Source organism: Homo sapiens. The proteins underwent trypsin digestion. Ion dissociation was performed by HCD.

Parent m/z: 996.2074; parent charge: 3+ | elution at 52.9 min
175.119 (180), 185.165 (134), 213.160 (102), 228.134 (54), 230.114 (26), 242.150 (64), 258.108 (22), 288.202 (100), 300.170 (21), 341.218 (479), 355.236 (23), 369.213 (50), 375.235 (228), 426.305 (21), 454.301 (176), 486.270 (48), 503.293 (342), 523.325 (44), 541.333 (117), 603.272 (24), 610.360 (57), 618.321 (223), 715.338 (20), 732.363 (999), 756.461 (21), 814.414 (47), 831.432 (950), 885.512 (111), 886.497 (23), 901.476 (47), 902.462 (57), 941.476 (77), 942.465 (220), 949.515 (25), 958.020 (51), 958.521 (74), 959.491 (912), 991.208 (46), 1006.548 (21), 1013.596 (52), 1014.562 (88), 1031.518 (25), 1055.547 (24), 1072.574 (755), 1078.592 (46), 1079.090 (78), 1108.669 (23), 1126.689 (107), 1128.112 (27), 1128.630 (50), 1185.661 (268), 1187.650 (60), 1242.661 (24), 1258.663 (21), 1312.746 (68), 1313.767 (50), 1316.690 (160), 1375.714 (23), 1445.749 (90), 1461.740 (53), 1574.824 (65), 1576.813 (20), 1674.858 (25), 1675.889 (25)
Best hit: LVQLSSKEKIWTQEMLLQVNDQSLR - 99%
Elemental formula: C131H220N36O41S; Mass error: +1.5 ppm; Matched intensity: 90%; Cleavages seen: 20 of 24; Protein: Epidermal growth factor receptor kinase substrate 8-like protein 2 (EPS8L2, Q9H6S3); Residues: 78-102; Order not shown by the fragments: L1-V2, S6-K7, E8-K9, T12-Q13
Peak identities: 175.119 y1, 185.165 a2, 213.160 b2, 228.134 internal VQ, 230.114 internal TQ, 242.150 internal QL, 258.108 internal QE, 288.202 y2, 300.170 internal IW, 341.218 b3, 355.236 internal LLQ, 375.235 y3, 426.305 a4, 454.301 b4, 486.270 y4-17, 503.293 y4, 523.325 b5-18, 541.333 b5, 610.360 b6-18, 618.321 y5, 715.338 y6-17, 732.363 y6, 756.461 b7, 831.432 y7, 901.476 b15^2, 941.476 y8-18, 942.465 y8-17, 949.515 b16-17^2, 958.020 b16^2, 958.521 b16^2 M+1, 959.491 y8, 1013.596 b9, 1014.562 b17^2, 1055.547 y9-17, 1072.574 y9, 1078.592 b18^2, 1079.090 b18^2 M+1, 1108.669 b10-18, 1126.689 b10, 1185.661 y10, 1242.661 b21^2, 1316.690 y11, 1445.749 y12, 1674.858 y14